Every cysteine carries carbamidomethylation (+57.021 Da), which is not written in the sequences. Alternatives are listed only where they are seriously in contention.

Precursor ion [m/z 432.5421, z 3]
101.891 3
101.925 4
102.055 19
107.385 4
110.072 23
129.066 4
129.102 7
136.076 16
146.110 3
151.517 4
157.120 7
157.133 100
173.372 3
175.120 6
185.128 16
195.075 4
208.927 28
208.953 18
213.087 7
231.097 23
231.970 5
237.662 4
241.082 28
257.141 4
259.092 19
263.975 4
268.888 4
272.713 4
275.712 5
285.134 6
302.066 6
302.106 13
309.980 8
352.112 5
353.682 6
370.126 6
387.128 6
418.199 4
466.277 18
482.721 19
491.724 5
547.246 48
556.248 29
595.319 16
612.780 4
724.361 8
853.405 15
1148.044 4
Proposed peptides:
  AIEEEEEYRK | near certain
Modifications: none; Monoisotopic mass: 1294.6041 Da; Share of listed intensity explained: 66%; Bond coverage: 6 of 9
Matched peaks:
| m/z | ion |
|---|---|
| 102.06 | E immonium |
| 129.10 | y1-18 |
| 136.08 | Y immonium |
| 157.13 | a2 |
| 185.13 | b2 |
| 231.10 | int(EE-28) |
| 241.08 | int(EE-18) |
| 259.09 | int(EE) |
| 353.68 | y5-18^2+ |
| 418.20 | y6-18^2+ |
| 466.28 | y3 |
| 482.72 | y7-18^2+ |
| 491.72 | y7^2+ |
| 547.25 | y8-18^2+ |
| 556.25 | y8^2+ |
| 595.32 | y4 |
| 724.36 | y5 |
| 853.41 | y6 |

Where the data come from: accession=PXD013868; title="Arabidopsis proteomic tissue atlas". The sample comes from Arabidopsis thaliana. Conditions of this sample: strain: Columbia-0; genotype: wild type. The digest was prepared with trypsin. Mass spectrometer Q Exactive HF, fragmentation HCD.